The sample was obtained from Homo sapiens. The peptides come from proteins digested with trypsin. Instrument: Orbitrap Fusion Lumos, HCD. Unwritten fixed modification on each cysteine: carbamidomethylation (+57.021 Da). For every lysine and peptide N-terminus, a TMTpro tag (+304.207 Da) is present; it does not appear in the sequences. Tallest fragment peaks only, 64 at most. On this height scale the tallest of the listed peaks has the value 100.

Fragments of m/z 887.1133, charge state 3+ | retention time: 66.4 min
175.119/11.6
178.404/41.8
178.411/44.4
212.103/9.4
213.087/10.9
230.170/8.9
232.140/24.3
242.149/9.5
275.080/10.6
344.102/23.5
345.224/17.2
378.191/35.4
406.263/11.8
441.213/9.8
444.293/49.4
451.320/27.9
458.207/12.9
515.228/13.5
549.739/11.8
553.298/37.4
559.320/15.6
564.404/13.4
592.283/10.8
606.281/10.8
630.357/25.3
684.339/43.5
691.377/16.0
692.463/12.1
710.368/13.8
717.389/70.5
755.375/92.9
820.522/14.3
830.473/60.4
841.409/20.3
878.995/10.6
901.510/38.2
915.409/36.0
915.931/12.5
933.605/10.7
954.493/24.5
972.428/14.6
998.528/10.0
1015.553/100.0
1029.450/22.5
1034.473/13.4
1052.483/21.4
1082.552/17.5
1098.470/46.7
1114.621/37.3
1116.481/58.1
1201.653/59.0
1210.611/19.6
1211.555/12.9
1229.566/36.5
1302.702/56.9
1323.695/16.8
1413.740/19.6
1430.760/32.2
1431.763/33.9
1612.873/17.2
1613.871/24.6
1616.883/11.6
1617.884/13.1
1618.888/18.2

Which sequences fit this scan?
TM(+15.99)MACGGSIQTSVNALSADVLGR
Est. probability: 95%

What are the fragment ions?
1015.55 y10+, 755.38 b4+, 717.39 y7+, 830.47 y8+, 1201.65 y12+, 1116.48 b8+, 1302.70 y13+, 444.29 y4+, 1098.47 b8-H2O+, 684.34 b3+, 901.51 y9+, 553.30 b2+, 1114.62 y11+, 1229.57 b9+, 915.41 b5+, 1431.76 y14+ M+1, 1430.76 y14+, 630.36 y6+, 1613.87 y16-H2O+ M+1, 232.14 y2+, 1029.45 b7+, 1052.48 b8-CH4SO+, 1413.74 y14-NH3+, 345.22 y3+, 1612.87 y16-H2O+, 691.38 b4-CH4SO+, 559.32 y5+, 972.43 b6+, 1211.56 b9-H2O+, 406.26 b1+, 175.12 y1+, 275.08 int. CGG, 998.53 y10-NH3+, 242.15 int. IQ
Another precursor seems to contribute: FEEMIQQIK, 2+, precursor 887.51. Ions: 451.32 y1+, 564.40 y2+, 692.46 y3+, 710.37 b3+, 820.52 y4+, 841.41 b4+, 933.61 y5+, 954.49 b5+, 1082.55 b6+, 1210.61 b7+, 1323.70 b8+